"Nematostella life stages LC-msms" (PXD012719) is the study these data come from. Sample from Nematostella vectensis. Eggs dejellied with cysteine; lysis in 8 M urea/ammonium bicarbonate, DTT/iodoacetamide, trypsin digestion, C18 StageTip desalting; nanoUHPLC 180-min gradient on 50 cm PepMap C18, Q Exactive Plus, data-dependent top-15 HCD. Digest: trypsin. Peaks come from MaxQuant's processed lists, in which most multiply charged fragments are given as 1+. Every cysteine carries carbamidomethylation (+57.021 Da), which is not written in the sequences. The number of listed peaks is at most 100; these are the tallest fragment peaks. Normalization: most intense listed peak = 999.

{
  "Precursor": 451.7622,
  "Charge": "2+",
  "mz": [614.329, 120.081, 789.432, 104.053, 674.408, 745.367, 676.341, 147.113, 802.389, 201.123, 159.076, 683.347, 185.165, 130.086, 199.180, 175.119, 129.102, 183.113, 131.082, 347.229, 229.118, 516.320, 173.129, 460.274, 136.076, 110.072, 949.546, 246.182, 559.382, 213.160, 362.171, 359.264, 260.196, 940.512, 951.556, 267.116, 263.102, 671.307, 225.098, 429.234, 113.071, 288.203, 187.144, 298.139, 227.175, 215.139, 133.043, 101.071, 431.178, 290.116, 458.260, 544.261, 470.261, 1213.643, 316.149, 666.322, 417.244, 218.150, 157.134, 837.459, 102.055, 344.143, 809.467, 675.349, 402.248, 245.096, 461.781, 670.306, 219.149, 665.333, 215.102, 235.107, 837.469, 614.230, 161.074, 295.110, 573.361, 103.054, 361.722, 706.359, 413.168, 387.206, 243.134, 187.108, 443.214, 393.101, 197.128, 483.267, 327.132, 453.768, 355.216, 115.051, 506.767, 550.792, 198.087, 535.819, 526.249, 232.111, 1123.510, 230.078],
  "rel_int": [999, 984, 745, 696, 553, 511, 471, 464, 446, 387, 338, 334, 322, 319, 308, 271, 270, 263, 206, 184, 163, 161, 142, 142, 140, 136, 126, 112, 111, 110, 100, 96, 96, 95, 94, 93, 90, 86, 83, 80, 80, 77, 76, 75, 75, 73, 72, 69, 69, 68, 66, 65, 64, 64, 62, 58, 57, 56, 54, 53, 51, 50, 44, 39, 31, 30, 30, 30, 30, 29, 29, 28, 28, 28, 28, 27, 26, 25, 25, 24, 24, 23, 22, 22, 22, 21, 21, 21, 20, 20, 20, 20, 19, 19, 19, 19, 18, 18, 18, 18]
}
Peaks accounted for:
129.10: y1-H2O
130.09: y1-NH3
147.11: y1
201.12: a2
229.12: b2
246.18: y2
316.15: a3
344.14: b3
359.26: y3
429.23: int DTVL
431.18: int DDTV
526.25: b5-H2O
544.26: b5
559.38: y5
674.41: y6
789.43: y7
Top hit: LDDTVLVK - 98%
Modifications: none
Theoretical neutral mass: 901.5120 Da
Precursor error: -2.4 ppm
Bond coverage: 6 of 7
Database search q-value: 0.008
Neutral mass: 901.510 Da
Residues the ladder does not order: T4-V5